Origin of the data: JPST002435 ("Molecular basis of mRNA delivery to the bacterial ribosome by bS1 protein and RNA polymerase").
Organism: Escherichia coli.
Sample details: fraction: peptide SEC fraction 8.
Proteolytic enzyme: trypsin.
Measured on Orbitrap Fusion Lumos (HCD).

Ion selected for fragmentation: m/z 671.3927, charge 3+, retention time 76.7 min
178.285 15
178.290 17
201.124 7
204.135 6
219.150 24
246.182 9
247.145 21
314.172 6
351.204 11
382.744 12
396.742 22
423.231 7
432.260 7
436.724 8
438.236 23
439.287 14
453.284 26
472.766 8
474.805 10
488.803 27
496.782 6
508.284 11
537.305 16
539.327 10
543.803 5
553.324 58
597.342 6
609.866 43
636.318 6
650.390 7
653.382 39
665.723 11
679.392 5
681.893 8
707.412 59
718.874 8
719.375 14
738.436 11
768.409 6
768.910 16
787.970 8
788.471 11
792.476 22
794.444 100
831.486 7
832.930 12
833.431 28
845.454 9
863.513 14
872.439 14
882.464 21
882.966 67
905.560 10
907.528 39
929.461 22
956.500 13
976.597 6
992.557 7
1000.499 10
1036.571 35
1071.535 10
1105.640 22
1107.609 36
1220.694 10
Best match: RPKEPAILAEISGIVSFGK (confidence 99%)
Modifications: none; Monoisotopic mass: 2011.1466 Da; Precursor mass error: +4.8 ppm; Intensity explained: 59%; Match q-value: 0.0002; Neutral mass: 2011.156 Da; Residues whose order the peaks leave open: R1-A6, G18-K19
Matched peaks: 201.124 IS internal | 204.135 y2 | 314.172 LAE internal | 351.204 y3 | 396.742 b7++ | 438.236 y4 | 453.284 b8++ | 488.803 b9++ | 537.305 y5 | 553.324 b10++ | 609.866 b11++ | 650.390 y6 | 653.382 b12++ | 665.723 precursor-NH3+++ | 679.392 b6 | 681.893 b13++ | 707.412 y7 | 738.436 b14++ | 787.970 b15++ | 788.471 b15++ iso1 | 792.476 b7 | 794.444 y8 | 831.486 b16++ | 905.560 b8 | 907.528 y9 | 976.597 b9 | 1036.571 y10 | 1105.640 b10 | 1107.609 y11 | 1220.694 y12
Another precursor seems to contribute: FGVSAAAAVAVAAGPVEAAEEK, 3+, precursor 672.36. Ions: 845.454 b10 | 872.439 y8 | 929.461 y9 | 1000.499 y10 | 1071.535 y11